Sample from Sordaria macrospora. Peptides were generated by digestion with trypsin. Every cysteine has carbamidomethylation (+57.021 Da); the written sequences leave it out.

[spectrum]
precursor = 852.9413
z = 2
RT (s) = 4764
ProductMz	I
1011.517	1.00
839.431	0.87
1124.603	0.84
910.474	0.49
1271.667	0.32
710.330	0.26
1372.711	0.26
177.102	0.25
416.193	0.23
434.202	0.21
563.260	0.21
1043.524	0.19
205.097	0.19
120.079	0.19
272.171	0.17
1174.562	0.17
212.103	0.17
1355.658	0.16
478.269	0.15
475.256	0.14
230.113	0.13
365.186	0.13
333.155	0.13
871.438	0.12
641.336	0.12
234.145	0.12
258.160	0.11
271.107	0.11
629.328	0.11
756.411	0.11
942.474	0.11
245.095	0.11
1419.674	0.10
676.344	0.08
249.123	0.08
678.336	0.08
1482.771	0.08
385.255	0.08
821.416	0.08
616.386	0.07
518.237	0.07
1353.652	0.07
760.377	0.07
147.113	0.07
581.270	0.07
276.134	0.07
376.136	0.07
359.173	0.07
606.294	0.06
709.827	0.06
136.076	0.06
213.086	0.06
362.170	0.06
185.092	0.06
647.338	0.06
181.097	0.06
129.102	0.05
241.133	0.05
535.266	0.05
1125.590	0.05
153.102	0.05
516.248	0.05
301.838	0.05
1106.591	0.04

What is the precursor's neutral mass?
1703.868 Da, i.e. (m/z − 1.00728) × 2.

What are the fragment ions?
y1 +K (147.113) | y2 +S (234.145) | y3 +M (365.186) | y4 +L (478.269) | y5 +Y (641.336) | y7 +PT (839.431) | y8 +A (910.474) | y9 +T (1011.517) | y10 +I (1124.603) | y11 +F (1271.667) | y12 +T (1372.711) | b2 +GF (205.097) | b3 +Q (333.155) | b4 +T (434.202) | b5 +F (581.270) | y1-H2O (129.102) | y7-H2O (821.416) | y10-H2O (1106.591) | y13-H2O (1482.771) | b4-H2O (416.193) | b5-H2O (563.260) | b6-H2O (676.344) | a2 (177.102) | int(QT-H2O) (212.103) | int(QT) (230.113) | int(TF) (249.123) | int(FQ) (276.134) | int(PTY) (362.170) | int(PTYL) (475.256) | int(PTYLM) (606.294) | immonium F (120.079) | immonium Y (136.076)

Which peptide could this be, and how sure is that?
1) GFQTFITAPTYLMSK [secure]
Looks chimeric with: WVPM(+15.99)MTADNAWLPR [z=2] - y2 (272.171) | y3 (385.255) | y6 (756.411) | y7 (871.438) | y8 (942.474) | y9 (1043.524) | y10 (1174.562)